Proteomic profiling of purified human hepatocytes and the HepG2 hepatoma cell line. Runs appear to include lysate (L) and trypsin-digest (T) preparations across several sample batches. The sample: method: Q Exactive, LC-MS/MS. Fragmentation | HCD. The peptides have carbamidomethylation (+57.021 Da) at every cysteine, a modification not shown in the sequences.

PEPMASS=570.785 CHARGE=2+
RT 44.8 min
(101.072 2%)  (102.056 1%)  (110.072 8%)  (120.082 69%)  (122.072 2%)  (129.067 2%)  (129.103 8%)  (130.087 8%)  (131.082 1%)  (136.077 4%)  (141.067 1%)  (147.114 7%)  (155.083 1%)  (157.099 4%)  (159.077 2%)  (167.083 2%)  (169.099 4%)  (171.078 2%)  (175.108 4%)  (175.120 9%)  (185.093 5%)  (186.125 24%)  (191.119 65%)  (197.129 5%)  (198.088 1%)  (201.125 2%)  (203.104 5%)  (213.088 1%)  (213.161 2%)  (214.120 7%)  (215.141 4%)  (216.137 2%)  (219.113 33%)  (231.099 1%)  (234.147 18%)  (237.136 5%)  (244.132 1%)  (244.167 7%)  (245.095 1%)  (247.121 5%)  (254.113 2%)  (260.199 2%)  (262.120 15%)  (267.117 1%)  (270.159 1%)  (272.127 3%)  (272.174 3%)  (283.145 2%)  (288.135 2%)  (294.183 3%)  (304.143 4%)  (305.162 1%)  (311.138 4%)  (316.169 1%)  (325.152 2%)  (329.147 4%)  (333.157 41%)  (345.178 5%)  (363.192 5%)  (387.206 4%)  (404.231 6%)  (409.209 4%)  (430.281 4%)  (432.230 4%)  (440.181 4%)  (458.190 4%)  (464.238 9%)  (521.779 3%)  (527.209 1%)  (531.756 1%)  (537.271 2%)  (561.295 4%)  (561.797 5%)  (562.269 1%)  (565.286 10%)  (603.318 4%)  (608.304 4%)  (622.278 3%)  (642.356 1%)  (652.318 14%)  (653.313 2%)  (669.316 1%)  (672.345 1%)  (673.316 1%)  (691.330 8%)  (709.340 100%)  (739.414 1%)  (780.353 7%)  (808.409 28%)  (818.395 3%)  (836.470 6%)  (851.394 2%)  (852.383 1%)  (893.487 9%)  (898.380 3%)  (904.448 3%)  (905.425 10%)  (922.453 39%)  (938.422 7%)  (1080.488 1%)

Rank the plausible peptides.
{"AFNVGSTTESK": "99%"}

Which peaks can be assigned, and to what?
y1 147.114, y2 234.147, y3 363.192, y4 464.238, y5 565.286, y5++ 283.145, y6 652.318, y7 709.340, y8 808.409, y9 922.453, b2 219.113, b3 333.157, b4 432.230, y1-H2O 129.103, y1-NH3 130.087, y2-H2O 216.137, y3-H2O 345.178, y7-H2O 691.330, y9-H2O 904.448, y9-NH3 905.425, a2 191.119, a3 305.162, a4 404.231, precursor-NH3++ 562.269, int VG 157.099, int TT-CO 175.108, int TT-H2O 185.093, int NV-CO 186.125, int TT 203.104, int TE-H2O 213.088, int NV 214.120, int TE 231.099, int VGS 244.132, int FN 262.120, imm. E 102.056, imm. F 120.082

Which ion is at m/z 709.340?
The ion y7 accounts for m/z 709.340: the last 7 residues (GSTTESK), charge 1+.

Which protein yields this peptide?
Putative nuclear envelope pore membrane protein POM 121B (POM121B, A6NF01), residues 747 to 757; the same sequence is also encoded elsewhere (other genes: 1).

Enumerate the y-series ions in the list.
y1, y2, y3, y4, y5, y6, y7, y8 and y9.